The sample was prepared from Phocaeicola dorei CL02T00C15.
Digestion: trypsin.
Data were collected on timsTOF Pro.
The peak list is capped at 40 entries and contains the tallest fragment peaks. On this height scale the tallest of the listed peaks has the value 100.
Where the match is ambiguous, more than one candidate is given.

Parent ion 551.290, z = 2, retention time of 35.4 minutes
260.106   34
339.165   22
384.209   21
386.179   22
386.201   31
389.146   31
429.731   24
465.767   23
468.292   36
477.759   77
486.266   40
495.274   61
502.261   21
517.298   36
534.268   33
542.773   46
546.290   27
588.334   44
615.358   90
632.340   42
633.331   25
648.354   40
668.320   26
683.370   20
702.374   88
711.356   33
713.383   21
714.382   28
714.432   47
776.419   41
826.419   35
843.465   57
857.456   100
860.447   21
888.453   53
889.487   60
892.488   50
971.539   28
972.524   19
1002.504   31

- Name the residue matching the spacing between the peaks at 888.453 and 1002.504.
  For a gap of 114.051, the match is asparagine (N), with residue mass 114.043.

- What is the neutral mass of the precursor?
  The calculation (m/z − 1.00728) × 2 returns 1100.565 Da.

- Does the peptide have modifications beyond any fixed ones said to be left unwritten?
  The answer is no.

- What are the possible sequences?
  {"VNWNAIEQK": "99%"}

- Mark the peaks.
  702.374 -> y6, 888.453 -> y7, 542.773 -> precursor-NH3^2, 588.334 -> y5, 517.298 -> y4, 386.201 -> y3-H2O, 1002.504 -> y8
Probably co-isolated: MGAEVFHALK (2+), giving 260.106 -> b3, 389.146 -> b4, 468.292 -> y4, 615.358 -> y5, 714.432 -> y6, 843.465 -> y7